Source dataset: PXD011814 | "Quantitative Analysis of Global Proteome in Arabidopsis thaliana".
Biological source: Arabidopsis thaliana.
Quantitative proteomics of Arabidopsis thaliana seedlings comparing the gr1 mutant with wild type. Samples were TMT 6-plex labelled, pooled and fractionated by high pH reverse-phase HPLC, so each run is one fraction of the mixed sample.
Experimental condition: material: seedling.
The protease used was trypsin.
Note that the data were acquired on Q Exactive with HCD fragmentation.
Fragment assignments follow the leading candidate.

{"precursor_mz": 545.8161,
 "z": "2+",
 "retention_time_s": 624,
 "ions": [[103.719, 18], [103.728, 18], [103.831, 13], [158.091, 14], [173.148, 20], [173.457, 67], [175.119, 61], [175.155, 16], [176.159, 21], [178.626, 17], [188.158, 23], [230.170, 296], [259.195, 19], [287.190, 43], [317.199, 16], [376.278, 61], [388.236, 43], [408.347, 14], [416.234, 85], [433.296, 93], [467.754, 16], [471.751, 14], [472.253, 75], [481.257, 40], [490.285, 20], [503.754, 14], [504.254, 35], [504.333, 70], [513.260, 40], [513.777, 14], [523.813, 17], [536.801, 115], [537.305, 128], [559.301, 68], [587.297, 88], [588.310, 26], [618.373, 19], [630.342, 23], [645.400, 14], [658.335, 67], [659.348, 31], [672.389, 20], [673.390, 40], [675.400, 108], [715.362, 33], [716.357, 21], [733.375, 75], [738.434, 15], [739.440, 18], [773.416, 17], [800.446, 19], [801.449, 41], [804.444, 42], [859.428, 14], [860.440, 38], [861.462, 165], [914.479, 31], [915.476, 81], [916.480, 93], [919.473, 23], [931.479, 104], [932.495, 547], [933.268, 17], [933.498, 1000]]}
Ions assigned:
* 376.278 = y1+
* 433.296 = y2+
* 504.333 = y3+
* 618.373 = y4+
* 675.400 = y5+
* 804.444 = y6+
* 287.190 = b1+
* 416.234 = b2+
* 587.297 = b4+
* 658.335 = b5+
* 715.362 = b6+
* 259.195 = a1+
* 388.236 = a2+
* 559.301 = a4+
* 630.342 = a5+
* 536.801 = prec-H2O++
* 537.305 = prec-NH3++
* 230.170 = tag ion
Peptide: (+229.16)-GEGNAGK(+229.16) [very high, 99%]
Modifications: a TMT 6/10/11-plex tag on the N-terminus and a TMT 6/10/11-plex tag on K7 | Precursor error: -0.7 ppm | Matched intensity: 31% | Bond coverage: 6 of 6 | Stretches of unproven order: none